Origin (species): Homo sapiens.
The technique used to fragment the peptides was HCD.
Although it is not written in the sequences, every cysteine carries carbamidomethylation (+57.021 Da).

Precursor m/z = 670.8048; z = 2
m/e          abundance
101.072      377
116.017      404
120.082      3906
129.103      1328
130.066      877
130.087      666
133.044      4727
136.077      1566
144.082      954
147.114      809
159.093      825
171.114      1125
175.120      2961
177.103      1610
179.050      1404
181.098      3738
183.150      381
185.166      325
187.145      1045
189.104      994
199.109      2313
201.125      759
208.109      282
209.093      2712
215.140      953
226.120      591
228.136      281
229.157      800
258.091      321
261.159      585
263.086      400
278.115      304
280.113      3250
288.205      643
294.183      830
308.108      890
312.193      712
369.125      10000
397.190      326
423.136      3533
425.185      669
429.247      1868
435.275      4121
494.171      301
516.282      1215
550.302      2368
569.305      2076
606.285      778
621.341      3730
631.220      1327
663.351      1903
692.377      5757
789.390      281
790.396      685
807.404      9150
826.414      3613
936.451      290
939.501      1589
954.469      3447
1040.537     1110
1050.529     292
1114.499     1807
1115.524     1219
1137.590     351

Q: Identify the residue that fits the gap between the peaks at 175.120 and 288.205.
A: The peaks are 113.085 apart, matching leucine or isoleucine (L/I) with residue mass 113.084.

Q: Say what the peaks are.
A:
m/z 175.120: y(1) +R
m/z 288.205: y(2) +I
m/z 435.275: y(3) +F
m/z 550.302: y(4) +D
m/z 621.341: y(5) +A
m/z 692.377: y(6) +A
m/z 807.404: y(7) +D
m/z 954.469: y(8) +F
m/z 1114.499: y(9) +C
m/z 606.285: y(10) 2+ +P
m/z 789.390: y(7)-H2O
m/z 209.093: b(2)-H2O
m/z 369.125: b(3)-H2O
m/z 631.220: b(5)-H2O
m/z 199.109: a(2)
m/z 258.091: int. PC
m/z 280.113: int. CF-CO
m/z 308.108: int. CF
m/z 423.136: int. CFD
m/z 494.171: int. CFDA
m/z 120.082: Imm-F
m/z 133.044: Imm-C(cam)

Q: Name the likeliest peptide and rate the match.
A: EPCFDAADFIR
Confidence: near certain, 99%

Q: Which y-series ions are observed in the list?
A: y1, y2, y3, y4, y5, y6, y7, y8, y9 and y10.

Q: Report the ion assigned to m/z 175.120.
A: The signal at m/z 175.120 corresponds to y(1), namely the last residue (R), charge 1+.

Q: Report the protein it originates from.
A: Glycine amidinotransferase, mitochondrial (GATM, P50440), residues 250 to 260.